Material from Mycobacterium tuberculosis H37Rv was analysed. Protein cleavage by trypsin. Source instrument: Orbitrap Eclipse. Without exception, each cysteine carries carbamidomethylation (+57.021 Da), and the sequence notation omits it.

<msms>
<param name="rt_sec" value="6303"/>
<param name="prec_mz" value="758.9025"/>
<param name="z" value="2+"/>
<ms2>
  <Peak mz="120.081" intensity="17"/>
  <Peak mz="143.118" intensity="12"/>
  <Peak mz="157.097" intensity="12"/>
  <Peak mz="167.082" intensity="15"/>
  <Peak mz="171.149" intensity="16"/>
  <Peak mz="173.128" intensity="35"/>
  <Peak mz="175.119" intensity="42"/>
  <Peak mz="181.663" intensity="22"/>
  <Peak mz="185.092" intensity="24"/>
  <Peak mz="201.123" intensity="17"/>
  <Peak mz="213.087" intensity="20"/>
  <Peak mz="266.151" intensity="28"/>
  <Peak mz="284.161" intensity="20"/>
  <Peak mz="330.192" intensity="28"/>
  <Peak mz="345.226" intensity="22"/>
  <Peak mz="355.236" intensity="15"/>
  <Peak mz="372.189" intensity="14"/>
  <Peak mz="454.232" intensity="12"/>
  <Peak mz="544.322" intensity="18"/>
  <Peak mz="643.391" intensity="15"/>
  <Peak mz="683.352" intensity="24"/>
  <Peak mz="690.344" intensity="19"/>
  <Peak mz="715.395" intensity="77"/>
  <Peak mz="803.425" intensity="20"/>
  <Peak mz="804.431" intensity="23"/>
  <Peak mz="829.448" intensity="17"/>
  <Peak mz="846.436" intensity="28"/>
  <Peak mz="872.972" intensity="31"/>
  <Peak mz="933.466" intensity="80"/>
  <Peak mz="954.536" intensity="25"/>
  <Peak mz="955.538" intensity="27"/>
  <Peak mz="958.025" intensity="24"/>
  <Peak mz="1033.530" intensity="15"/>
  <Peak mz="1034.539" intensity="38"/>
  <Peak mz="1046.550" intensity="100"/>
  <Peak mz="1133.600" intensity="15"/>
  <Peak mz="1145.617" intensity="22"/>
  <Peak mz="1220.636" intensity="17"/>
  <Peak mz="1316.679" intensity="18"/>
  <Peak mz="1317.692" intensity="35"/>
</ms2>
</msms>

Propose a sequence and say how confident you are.
SLGNVLSMPAMLQR
Chance of being right: 99%

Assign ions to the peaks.
175.119: y1, 715.395: y6, 846.436: y7, 933.466: y8, 1046.550: y9, 1145.617: y10, 1316.679: y12, 201.123: b2, 372.189: b4, 454.232: b5-NH3, 173.128: a2
Likely co-fragmented peptide: LGGEMFGGGQVGLDPDVVAQVAR (3+), giving 345.226: y3, 544.322: y5, 643.391: y6, 954.536: y9